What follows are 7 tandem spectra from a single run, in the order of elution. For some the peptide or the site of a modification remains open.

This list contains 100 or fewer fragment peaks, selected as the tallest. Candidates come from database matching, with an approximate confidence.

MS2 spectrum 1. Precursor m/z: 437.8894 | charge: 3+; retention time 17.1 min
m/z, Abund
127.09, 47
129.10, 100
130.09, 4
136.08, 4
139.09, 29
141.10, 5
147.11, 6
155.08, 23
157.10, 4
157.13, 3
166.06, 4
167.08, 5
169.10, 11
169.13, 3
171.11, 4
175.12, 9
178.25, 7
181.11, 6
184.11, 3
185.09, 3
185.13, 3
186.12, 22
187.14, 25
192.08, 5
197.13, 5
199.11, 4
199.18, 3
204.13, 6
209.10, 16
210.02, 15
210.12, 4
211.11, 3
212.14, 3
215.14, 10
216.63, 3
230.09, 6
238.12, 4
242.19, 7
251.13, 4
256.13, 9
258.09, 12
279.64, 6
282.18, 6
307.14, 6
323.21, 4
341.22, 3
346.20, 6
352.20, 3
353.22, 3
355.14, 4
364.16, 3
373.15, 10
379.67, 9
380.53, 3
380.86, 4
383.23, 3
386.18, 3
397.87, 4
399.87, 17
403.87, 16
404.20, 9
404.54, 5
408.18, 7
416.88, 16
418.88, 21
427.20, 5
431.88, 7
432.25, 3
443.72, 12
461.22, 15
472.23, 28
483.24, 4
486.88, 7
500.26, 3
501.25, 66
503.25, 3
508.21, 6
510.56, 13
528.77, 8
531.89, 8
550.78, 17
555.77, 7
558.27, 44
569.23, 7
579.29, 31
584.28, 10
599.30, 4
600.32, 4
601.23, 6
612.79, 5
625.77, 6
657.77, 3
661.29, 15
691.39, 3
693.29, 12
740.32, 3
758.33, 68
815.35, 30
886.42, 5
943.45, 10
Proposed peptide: GPTIK[Carbamidomethyl]PC[Carbamidomethyl]PPC[Carbamidomethyl]K
Probability: 75%
Neutral mass: 1310.646 Da
Ion assignments: y1-H2O 129.10 | y6 758.33 | y4 501.25 | a2 127.09 | y9 2+ 579.29 | y7 2+ 472.23 | b2 155.08 | y10 3+ 418.88 | y7 943.45 | y3 404.20 | y6 2+ 379.67 | b3 256.13 | y8 2+ 528.77 | p-H2O 3+ 431.88 | y1 147.11 | y2 307.14 | y4-H2O 483.24 | b3-H2O 238.12 | y4 2+ 251.13 | PC[Carbamidomethyl]P internal 355.14 | y1-NH3 130.09 | y3-H2O 386.18

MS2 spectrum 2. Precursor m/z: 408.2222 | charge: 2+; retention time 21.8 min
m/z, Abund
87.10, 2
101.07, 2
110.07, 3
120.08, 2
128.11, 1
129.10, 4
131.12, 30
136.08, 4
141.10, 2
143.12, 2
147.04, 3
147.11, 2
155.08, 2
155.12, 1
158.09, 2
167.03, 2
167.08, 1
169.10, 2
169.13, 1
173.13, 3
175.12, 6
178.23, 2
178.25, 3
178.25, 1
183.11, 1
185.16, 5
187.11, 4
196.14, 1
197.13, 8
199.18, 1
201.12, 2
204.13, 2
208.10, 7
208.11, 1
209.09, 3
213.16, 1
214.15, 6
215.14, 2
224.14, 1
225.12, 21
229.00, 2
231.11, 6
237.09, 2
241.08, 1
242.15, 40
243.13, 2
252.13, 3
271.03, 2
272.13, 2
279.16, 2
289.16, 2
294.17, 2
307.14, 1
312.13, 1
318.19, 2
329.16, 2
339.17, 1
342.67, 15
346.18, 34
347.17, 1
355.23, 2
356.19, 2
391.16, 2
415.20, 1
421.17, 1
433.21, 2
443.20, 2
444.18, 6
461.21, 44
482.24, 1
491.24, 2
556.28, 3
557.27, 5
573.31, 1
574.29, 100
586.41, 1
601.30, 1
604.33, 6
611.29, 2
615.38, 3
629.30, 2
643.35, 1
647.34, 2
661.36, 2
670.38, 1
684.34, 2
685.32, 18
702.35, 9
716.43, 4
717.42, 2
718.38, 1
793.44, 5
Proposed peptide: LQLN[Deamidated]GNR
Probability: 99%
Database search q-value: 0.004
Neutral mass: 814.430 Da
Ion assignments: y5 574.29 | y4 461.21 | b2 242.15 | y3 346.18 | b2-NH3 225.12 | y6-NH3 685.32 | y6 702.35 | y1 175.12 | y4-NH3 444.18 | a2 214.15 | y4 2+ 231.11 | y5-NH3 557.27 | y2 289.16 | immonium Q 101.07 | y2-NH3 272.13 | b3 355.23 | y1-NH3 158.09 | y3-NH3 329.16 | y4-H2O 443.20 | b2-H2O 224.14

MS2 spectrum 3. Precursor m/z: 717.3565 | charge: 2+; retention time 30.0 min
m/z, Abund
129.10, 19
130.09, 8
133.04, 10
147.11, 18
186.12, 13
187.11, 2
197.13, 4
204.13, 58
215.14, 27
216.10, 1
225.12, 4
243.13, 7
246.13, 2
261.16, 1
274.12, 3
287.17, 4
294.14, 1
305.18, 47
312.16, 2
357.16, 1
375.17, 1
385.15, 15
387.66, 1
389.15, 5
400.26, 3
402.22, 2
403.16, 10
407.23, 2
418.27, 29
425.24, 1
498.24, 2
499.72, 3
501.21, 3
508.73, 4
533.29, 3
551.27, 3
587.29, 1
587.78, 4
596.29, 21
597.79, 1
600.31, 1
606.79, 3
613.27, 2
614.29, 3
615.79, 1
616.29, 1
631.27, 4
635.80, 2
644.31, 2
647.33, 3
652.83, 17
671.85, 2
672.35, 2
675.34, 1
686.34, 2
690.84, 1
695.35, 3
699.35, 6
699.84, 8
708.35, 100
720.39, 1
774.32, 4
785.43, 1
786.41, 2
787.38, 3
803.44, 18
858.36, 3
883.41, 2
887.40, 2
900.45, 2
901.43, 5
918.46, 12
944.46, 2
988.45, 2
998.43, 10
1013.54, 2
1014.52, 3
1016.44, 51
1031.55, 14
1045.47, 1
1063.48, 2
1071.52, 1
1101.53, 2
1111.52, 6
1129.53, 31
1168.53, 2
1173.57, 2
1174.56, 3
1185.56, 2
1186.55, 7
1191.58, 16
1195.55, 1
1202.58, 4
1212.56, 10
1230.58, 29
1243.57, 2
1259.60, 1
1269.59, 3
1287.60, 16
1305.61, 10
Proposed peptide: ELC[Carbamidomethyl]LDRNN[Deamidated]LTGK
Probability: 99%
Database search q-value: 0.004
Neutral mass: 1432.698 Da
Ion assignments: p-H2O 2+ 708.35 | y2 204.13 | b8 1016.44 | y3 305.18 | b9 1129.53 | y4 418.27 | b10 1230.58 | a2 215.14 | y10 2+ 596.29 | y1-H2O 129.10 | y1 147.11 | y7 803.44 | y11 2+ 652.83 | y10 1191.58 | b11 1287.60 | b3-H2O 385.15 | y9 1031.55 | y2-H2O 186.12 | y8 918.46 | b8-H2O 998.43 | b3 403.16 | b10-H2O 1212.56 | immonium C(cam) 133.04 | y1-NH3 130.09 | b2 243.13 | b9-H2O 1111.52 | C[Carbamidomethyl]LD internal 389.15 | b2-H2O 225.12 | a10 1202.58 | b5 631.27 | b8 2+ 508.73 | y10-NH3 2+ 587.78 | y3-H2O 287.17 | y6 647.33 | y10-NH3 1174.56 | b6 787.38 | b10-H2O 2+ 606.79 | y4-H2O 400.26 | y5 533.29 | b11-H2O 1269.59 | y9-NH3 1014.52 | b8-H2O 2+ 499.72 | LC[Carbamidomethyl] internal 274.12 | DRNN[Deamidated] internal 501.21 | a8 988.45 | y2-NH3 187.11 | LC[Carbamidomethyl]-CO internal 246.13 | a9 1101.53 | y7 2+ 402.22 | y7-NH3 786.41 | y10-H2O 1173.57 | y8-H2O 900.45 | b11 2+ 644.31 | b4-H2O 498.24 | b7-H2O 883.41 | y9-H2O 1013.54 | b5-H2O 613.27 | y7-H2O 785.43 | a11 1259.60 | b10 2+ 13C 616.29 | a3 375.17 | y10-H2O 2+ 587.29 | b10 2+ 615.79

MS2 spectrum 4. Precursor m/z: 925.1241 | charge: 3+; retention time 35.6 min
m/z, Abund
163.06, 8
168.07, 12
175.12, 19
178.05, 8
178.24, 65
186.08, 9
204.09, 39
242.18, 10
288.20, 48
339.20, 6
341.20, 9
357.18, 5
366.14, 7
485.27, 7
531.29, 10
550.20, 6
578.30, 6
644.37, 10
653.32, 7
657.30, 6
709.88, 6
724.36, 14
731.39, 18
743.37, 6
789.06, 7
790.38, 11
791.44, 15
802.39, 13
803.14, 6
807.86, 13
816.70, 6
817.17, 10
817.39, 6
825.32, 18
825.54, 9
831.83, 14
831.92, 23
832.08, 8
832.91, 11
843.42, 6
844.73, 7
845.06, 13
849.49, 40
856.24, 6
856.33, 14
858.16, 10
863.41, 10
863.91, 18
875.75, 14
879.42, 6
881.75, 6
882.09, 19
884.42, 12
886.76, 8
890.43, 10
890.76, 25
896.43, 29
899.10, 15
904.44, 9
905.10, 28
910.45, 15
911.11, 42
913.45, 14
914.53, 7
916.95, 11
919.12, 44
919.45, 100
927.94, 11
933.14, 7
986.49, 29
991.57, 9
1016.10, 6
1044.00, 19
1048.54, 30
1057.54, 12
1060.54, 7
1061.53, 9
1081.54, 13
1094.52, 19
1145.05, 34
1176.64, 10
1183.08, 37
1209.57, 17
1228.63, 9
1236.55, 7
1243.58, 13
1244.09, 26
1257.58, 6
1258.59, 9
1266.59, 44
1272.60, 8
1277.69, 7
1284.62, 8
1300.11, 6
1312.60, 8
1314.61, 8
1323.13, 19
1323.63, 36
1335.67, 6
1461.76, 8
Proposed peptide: unassigned
Neutral mass: 2772.350 Da

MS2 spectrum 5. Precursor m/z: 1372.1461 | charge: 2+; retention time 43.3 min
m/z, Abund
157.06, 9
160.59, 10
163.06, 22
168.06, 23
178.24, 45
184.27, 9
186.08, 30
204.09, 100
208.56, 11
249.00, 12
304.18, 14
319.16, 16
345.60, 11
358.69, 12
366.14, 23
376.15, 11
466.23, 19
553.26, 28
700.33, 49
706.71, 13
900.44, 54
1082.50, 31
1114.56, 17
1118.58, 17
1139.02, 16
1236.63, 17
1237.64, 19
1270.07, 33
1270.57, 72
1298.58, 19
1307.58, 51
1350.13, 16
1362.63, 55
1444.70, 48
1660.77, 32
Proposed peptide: TKQIEEHTDSESGGETLSIFSFDGK at M+1
Probability: 90%
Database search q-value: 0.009
Neutral mass: 2742.278 Da (M+1 peak)
Ion assignments: b23 2+ 13C 1270.57 | p-H2O 2+ 1362.63 | y8 900.44 | y6 700.33 | y14 1444.70 | b23 2+ 1270.07 | y16 1660.77 | b9 1082.50 | y5 553.26 | y4 466.23 | b11 1298.58 | y10 1114.56 | y3 319.16 | b21 2+ 1139.02

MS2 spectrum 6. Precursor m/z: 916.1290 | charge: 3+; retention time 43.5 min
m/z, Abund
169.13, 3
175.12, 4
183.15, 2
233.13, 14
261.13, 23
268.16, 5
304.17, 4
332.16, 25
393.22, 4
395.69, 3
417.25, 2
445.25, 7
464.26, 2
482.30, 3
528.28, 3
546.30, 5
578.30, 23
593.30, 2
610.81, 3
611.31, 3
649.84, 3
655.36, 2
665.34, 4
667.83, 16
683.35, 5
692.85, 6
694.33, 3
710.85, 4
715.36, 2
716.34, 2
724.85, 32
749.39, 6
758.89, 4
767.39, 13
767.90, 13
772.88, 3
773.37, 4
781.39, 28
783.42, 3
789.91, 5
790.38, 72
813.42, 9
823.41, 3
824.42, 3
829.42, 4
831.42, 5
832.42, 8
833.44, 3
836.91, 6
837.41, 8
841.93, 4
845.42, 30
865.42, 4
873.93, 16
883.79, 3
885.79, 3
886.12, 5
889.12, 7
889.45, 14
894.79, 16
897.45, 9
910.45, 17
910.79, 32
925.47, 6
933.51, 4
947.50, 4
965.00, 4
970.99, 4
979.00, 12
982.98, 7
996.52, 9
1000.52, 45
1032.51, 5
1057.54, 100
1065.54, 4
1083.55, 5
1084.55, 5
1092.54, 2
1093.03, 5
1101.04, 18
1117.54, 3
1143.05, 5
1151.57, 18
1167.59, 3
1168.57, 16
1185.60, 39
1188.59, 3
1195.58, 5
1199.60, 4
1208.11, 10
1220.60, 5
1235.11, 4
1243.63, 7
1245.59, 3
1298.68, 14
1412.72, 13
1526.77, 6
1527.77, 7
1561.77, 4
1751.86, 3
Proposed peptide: M[Oxidation]LALTHVDVSHNNLQGPIPDNAAFR
Probability: 99%
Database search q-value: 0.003
Neutral mass: 2745.365 Da
Ion assignments: y10 1057.54 | y7 790.38 | y9 1000.52 | y11 1185.60 | b13 2+ 724.85 | p-NH3 3+ 13C 910.79 | b15 2+ 845.42 | b14 2+ 781.39 | b3 332.16 | y5 578.30 | b2 261.13 | y20 2+ 1101.04 | y21 2+ 1151.57 | p-NH3 3+ 910.45 | y11-NH3 1168.57 | p-CH4SO 3+ 894.79 | b16 2+ 873.93 | b12 2+ 667.83 | y12 1298.68 | a2 233.13 | y13 1412.72 | b18 2+ 979.00 | y22 2+ 1208.11 | b8 897.45 | b9 996.52 | b15-NH3 2+ 13C 837.41 | y15 2+ 832.42 | y23 2+ 1243.63 | y14 13C 1527.77 | y18 2+ 982.98 | b4 445.25 | b15-NH3 2+ 836.91 | y14 1526.77 | y17 2+ 925.47 | b3-CH4SO 268.16 | y19 2+ 1032.51 | y20-NH3 2+ 13C 1093.03 | y21-NH3 2+ 1143.05 | b5 546.30 | b10 13C 1084.55 | b10 1083.55 | b11 1220.60 | b6 683.35 | b14 1561.77 | b10-H2O 1065.54 | y1 175.12 | b6-H2O 665.34 | y22-NH3 2+ 1199.60 | b16-NH3 2+ 865.42 | y23 3+ 829.42 | y3 393.22 | y23-NH3 2+ 1235.11 | a3 304.17 | b14-NH3 2+ 772.88 | b11 2+ 13C 611.31 | y7 2+ 395.69 | b5-CH4SO 482.30 | b11 2+ 610.81 | y11-H2O 1167.59 | y15-H2O 2+ 823.41 | b5-H2O 528.28 | y12 2+ 649.84 | a6 655.36 | b13-NH3 2+ 716.34 | a4 417.25 | y20-NH3 2+ 1092.54 | y11 2+ 593.30 | y4 464.26

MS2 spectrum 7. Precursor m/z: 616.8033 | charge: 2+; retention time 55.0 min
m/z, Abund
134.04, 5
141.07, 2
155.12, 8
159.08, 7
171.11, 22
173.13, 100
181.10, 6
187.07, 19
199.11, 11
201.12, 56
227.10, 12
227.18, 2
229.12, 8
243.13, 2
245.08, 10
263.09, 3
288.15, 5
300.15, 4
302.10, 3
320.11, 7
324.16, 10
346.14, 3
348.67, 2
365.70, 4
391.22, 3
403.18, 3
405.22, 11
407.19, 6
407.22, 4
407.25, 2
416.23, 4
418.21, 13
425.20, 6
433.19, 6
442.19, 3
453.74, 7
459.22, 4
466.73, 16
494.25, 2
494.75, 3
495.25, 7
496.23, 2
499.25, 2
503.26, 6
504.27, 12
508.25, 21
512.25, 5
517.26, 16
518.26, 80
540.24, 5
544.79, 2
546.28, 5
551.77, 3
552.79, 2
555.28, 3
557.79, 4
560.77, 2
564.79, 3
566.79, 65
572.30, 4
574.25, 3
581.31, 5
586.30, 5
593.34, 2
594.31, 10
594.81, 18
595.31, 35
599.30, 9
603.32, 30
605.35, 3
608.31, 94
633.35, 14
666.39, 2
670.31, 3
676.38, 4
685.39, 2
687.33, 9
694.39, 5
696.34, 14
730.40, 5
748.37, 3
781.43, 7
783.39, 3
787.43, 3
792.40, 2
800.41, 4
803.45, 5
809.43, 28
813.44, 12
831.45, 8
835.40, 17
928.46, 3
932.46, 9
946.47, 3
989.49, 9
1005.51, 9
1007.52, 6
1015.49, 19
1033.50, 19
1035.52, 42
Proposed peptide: DISSGNILLGED
Probability: 90%
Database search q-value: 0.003
Neutral mass: 1231.592 Da
Ion assignments: a2 201.12 | y2-H2O 245.08 | b7 687.33 | b2 229.12 | y3 320.11 | y4 433.19 | a3 288.15 | y5 546.28 | y1 134.04 | b8 800.41 | b4 403.18 | y3-H2O 302.10 | y2 263.09 | b7-NH3 670.31 | b8-NH3 783.39 | b6 574.25 | b5-H2O 442.19

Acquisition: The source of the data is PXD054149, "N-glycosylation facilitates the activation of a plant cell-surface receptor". Organism of origin: Arabidopsis thaliana. MIK2-HA immunopurified from 35S::MIK2-HA seedlings with anti-HA agarose, SDS-PAGE gel band in-gel trypsin digestion; nano-LC C18 60-min gradient, Orbitrap Fusion Lumos DDA with HCD-product-dependent EThcD for glycopeptides. Experimental condition: material: seedlings, MIK2-HA gel band; genotype: 35S::MIK2-HA overexpression; time: 2 weeks; medium: 1/2 MS plates; extract: anti-HA immunoprecipitation, in-gel trypsin digest. enzyme=trypsin. Fragment spectra were generated by HCD and measured on Orbitrap Fusion Lumos.